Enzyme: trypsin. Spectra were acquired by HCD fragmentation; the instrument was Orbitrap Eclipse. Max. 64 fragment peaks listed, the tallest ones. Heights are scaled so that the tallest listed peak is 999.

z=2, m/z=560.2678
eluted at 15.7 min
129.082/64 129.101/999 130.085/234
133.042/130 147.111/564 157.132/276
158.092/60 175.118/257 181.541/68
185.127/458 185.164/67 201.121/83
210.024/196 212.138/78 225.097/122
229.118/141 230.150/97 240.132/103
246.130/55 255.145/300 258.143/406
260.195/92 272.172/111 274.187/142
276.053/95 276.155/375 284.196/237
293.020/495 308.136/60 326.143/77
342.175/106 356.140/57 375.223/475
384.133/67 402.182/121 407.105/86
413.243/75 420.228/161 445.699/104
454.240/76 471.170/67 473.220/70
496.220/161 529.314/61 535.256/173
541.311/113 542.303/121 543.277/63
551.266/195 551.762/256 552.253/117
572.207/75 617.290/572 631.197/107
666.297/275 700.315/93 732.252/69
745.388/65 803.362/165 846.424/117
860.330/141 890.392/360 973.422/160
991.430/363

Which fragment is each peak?
y1-H2O at 129.101, y1-NH3 at 130.085, imm C(cam) at 133.042, y1 at 147.111, b2-H2O at 212.138, b2 at 230.150, y2 at 260.195, int TSH-H2O at 308.136, int TSH at 326.143, int SHM at 356.140, int HMD at 384.133, y6++ at 402.182, int MDC[Carbamidomethyl] at 407.105, y3 at 420.228, y7++ at 445.699, b4 at 454.240, int SHMD at 471.170, y8++ at 496.220, y4 at 535.256, precursor-H2O++ at 551.266, precursor-NH3++ at 551.762, y5 at 666.297, b6 at 700.315, y6 at 803.362, b7 at 860.330, y7 at 890.392, b8 at 973.422, y8 at 991.430

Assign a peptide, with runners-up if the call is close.
KTSHMDC[Carbamidomethyl]IK [0.99]